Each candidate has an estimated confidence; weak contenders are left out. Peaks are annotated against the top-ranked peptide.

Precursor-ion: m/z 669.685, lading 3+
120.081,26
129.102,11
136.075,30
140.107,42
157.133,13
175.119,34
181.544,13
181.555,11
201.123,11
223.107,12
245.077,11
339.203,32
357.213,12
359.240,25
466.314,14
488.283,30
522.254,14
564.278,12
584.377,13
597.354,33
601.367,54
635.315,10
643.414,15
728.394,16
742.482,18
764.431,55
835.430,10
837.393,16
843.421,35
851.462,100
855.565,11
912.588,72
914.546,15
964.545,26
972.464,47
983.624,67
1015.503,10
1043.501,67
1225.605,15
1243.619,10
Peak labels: 175.12: y1 | 359.24: y2 | 488.28: y3 | 601.37: y4 | 764.43: y5 | 851.46: y6 | 964.55: y7 | 466.31: b4 | 597.35: b5 | 728.39: b6 | 843.42: b7 | 972.46: b8 | 1043.50: b9 | 522.25: b9++ | 1243.62: b11 | 1225.61: b11-H2O | 1015.50: a9 | 201.12: LS internal | 245.08: DE internal | 136.08: Y immonium
Possible peptides:
  RLPVMMDEALSYLEK(+56.03)R (very likely)
Modified residues: propionylation on K15; Explained intensity: 60%; Bond coverage: 12 of 15; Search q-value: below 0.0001; From protein: Dolichyl-phosphate beta-glucosyltransferase (ALG5, Q9Y673); Protein positions: 79-94; Order not fixed by the main ion series: R1-V4

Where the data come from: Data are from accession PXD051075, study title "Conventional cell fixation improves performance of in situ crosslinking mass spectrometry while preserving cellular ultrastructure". Species listed for the study: Escherichia coli and Homo sapiens. The peptides come from proteins digested with trypsin. The spectra come from Orbitrap Eclipse, and fragmentation was by HCD.